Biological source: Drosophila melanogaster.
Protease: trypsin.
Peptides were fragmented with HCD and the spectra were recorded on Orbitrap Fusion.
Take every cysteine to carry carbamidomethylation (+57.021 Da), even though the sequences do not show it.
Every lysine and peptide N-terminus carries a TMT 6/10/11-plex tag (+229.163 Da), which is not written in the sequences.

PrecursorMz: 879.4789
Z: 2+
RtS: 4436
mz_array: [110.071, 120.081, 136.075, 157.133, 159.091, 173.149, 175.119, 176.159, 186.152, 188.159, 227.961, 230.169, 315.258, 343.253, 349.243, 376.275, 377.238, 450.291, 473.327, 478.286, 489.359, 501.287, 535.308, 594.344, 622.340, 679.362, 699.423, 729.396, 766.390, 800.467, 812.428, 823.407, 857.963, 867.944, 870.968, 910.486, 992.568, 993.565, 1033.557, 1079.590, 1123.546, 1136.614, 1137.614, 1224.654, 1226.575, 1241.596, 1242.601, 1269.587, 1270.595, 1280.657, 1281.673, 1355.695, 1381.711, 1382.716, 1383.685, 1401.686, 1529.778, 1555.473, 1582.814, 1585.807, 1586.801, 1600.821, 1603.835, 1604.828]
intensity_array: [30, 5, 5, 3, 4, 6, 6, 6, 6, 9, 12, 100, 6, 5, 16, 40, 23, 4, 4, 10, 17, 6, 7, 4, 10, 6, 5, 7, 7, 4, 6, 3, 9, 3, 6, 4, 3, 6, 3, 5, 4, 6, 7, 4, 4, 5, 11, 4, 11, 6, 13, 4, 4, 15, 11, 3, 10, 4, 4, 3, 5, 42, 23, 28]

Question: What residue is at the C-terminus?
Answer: K (lysine).

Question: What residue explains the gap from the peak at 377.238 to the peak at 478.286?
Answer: Subtraction gives 101.048, which matches the residue mass of threonine (T) (101.048).

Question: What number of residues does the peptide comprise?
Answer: The peptide has 11 residues.

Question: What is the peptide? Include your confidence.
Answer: FTGVFPACCLK (prob. 0.95)

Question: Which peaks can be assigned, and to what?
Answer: 120.08 is immonium F, 230.17 is whole tag, 349.24 is a1, 376.28 is y1, 377.24 is b1, 450.29 is a2, 478.29 is b2, 489.36 is y2, 535.31 is b3, 870.97 is precursor-17^2+, 1241.60 is a9, 1269.59 is b9, 1280.66 is y9, 1381.71 is y10

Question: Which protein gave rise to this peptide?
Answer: GEO11412p1 (Dmel\CG15201, Q9VZ24), residues 101 to 111.

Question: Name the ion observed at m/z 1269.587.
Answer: For m/z 1269.587, the assignment is b9: the first 9 residues (FTGVFPACC), charge 1+.

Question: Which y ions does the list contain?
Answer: y1, y2, y9 and y10.

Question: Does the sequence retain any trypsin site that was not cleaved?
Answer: None were missed.